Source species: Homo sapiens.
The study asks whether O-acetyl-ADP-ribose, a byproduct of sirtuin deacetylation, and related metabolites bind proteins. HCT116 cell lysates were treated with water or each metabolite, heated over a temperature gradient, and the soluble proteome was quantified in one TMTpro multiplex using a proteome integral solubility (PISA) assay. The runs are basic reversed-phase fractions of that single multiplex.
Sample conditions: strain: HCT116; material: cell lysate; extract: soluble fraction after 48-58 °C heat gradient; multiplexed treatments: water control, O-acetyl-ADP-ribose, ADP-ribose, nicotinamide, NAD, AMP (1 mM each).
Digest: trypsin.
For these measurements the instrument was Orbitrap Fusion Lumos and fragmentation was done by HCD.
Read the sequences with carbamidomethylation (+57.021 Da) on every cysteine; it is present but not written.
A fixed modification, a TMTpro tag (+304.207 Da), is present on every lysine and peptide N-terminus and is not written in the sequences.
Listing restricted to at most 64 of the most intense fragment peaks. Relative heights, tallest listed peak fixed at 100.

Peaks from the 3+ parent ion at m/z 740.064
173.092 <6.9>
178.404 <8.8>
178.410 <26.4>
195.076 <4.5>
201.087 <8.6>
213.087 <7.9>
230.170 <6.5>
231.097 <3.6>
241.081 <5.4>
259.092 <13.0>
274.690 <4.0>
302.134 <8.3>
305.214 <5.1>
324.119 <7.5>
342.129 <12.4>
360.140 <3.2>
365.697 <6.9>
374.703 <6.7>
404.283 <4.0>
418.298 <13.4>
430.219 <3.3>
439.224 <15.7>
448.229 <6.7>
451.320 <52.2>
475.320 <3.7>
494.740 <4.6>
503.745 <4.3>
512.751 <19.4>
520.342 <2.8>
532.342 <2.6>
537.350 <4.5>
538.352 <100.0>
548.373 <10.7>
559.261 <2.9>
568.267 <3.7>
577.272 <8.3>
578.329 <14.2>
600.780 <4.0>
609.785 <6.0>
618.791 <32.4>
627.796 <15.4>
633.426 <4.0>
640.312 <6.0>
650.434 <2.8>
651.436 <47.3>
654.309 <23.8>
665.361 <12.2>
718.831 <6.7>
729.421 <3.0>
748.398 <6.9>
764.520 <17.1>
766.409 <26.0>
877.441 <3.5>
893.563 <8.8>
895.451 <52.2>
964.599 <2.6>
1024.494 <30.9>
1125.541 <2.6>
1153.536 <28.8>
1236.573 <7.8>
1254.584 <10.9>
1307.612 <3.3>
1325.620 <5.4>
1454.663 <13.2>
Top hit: LCSTEEETAELLSK
Posterior probability: 99%
Other possibilities: -
Molecular formula: C82[13C]14H162N18[15N]4O34S
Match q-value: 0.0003
Organism: Homo sapiens
Precursor neutral mass: 2217.170 Da
Residues the ladder does not order: none
Ion assignments: 173.092: int. TA; 201.087: int. AE; 213.087: int. TE-H2O; 231.097: int. TE; 241.081: int. EE-H2O; 259.092: int. EE; 302.134: int. ETA; 305.214: whole tag; 342.129: int. TEE-H2O; 360.140: int. TEE; 418.298: b1; 451.320: y1; 520.342: y2-H2O; 538.352: y2; 578.329: b2; 633.426: y3-H2O; 651.436: y3; 665.361: b3; 748.398: b4-H2O; 764.520: y4; 766.409: b4; 877.441: b5-H2O; 893.563: y5; 895.451: b5; 964.599: y6; 1024.494: b6; 1125.541: a7; 1153.536: b7; 1236.573: b8-H2O; 1254.584: b8; 1307.612: b9-H2O; 1325.620: b9; 1454.663: b10